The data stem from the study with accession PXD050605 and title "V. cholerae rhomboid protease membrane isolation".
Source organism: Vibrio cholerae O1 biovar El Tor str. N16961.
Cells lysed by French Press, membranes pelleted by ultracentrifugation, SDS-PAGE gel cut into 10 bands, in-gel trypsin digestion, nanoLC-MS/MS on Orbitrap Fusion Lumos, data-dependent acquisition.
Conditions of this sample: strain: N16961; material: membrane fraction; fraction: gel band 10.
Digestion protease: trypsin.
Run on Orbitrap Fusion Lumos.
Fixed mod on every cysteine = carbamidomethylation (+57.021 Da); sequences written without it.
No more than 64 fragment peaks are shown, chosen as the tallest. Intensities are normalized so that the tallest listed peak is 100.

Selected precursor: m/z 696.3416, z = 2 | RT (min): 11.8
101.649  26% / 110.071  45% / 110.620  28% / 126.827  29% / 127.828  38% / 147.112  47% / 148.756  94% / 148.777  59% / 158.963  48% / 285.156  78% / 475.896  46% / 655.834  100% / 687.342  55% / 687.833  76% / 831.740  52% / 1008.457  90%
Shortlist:
#1 QGVVYM(ox)HSAQQK (90%)
Modifications: oxidation on M6; Calculated mass: 1390.6663 Da; Precursor mass error: +1.7 ppm; Explained intensity: 43%; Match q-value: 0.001; Observed mass: 1390.669 Da; Stretches of unproven order: Q1-V3, Y5-Q11
Peak assignments: 147.112 [y1] | 1008.457 [y8] | 285.156 [b3] | 687.342 [precursor-H2O²⁺] | 687.833 [precursor-NH3²⁺] | 110.071 [imm. H]